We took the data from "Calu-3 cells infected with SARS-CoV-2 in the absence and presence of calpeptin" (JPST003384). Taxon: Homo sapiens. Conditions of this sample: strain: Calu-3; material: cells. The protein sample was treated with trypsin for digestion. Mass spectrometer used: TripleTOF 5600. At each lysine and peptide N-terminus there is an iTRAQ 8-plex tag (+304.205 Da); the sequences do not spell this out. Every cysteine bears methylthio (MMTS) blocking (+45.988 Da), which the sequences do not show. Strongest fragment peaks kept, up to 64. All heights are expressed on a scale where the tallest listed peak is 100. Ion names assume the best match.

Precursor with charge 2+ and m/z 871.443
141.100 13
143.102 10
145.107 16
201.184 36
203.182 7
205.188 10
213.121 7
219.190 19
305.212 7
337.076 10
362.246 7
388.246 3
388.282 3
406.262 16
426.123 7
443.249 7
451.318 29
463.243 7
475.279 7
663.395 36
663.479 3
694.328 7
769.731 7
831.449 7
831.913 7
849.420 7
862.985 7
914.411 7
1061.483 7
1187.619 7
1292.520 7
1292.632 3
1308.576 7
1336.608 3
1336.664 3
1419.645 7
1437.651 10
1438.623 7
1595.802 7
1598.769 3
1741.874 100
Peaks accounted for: {"tag ion": 305.212, "b1": 406.262, "y1": 451.318, "y3": 663.395, "b5-H2O": 914.411, "b6-H2O": 1061.483, "y7": 1187.619, "y8": 1336.608, "precursor": 1741.874}
Peptide: TCFETFPDK (prob. 95%)
Modifications: only the fixed ones
Theoretical neutral mass: 1740.8676 Da
Matched intensity: 45%
Bond coverage: 4 of 8
Organism: Homo sapiens
Order not fixed by the main ion series: F3-F6, P7-D8